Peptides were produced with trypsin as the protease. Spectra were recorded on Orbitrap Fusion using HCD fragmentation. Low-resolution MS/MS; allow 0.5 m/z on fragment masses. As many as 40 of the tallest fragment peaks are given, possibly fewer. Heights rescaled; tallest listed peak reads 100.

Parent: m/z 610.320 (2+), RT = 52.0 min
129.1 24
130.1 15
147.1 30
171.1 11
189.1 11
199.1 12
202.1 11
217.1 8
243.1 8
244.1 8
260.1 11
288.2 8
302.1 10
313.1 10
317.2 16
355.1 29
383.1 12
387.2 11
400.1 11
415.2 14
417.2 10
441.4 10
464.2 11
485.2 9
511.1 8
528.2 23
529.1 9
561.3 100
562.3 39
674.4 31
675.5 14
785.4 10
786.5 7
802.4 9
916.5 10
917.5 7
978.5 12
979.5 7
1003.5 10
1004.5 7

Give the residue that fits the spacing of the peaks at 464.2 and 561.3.
A gap of 97.1 fits proline (P), residue mass 97.1.

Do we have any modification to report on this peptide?
Negative.

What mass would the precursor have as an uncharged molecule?
Multiplying (m/z − 1.00728) by 2 gives a neutral mass of 1218.625 Da.

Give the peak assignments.
147.1 -> y1+ | 260.1 -> y2+ | 317.2 -> y3+ | 464.2 -> y4+ | 561.3 -> y5+ | 674.4 -> y6+ | 802.4 -> y7+ | 916.5 -> y8+ | 1003.5 -> y9+ | 217.1 -> b2+ | 129.1 -> y1-H2O+ | 243.1 -> y2-NH3+ | 785.4 -> y7-NH3+ | 199.1 -> b2-H2O+ | 400.1 -> b4-H2O+ | 528.2 -> b5-H2O+ | 189.1 -> a2+ | 562.3 -> y5+ iso1 | 675.5 -> y6+ iso1 | 917.5 -> y8+ iso1 | 1004.5 -> y9+ iso1

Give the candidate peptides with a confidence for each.
#1 ESSNQLPFGLK (firm)

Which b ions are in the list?
b2.